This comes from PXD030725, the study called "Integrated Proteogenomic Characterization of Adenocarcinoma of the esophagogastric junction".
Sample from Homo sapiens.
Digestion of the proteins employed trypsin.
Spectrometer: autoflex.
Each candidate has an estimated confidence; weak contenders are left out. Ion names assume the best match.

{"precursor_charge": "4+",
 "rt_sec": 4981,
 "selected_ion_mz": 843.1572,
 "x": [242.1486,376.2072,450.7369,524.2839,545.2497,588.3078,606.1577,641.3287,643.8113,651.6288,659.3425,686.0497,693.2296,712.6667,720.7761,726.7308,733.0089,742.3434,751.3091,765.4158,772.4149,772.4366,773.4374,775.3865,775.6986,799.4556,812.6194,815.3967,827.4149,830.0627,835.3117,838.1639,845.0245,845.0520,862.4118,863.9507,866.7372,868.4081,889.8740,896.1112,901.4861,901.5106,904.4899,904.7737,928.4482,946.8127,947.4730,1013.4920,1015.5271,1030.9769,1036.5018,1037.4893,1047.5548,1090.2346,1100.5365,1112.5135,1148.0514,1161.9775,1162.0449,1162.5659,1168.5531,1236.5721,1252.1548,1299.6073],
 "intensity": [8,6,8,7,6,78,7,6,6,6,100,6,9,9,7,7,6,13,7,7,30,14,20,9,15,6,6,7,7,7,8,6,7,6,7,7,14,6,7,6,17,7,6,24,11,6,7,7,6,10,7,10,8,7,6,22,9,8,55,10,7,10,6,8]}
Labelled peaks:
- y6, 588.3078
- y7 +A, 659.3425
- y8 +L, 772.4366
- y10 +FQ, 1047.5548
- y10(2+), 524.2839
- y30(3+), 1036.5018
- b18(3+), 651.6288
- b21(2+) +SLA, 1112.5135
- b22(2+) +V, 1162.0449
- b24(2+) +FQ, 1299.6073
- b24(3+), 866.7372
- y7-18, 641.3287
- int. QL, 242.1486
Assignment: VYAEADSQESADHLAHEVSLAVFQLAGGIGER (60%)
Precursor neutral mass: 3368.600 Da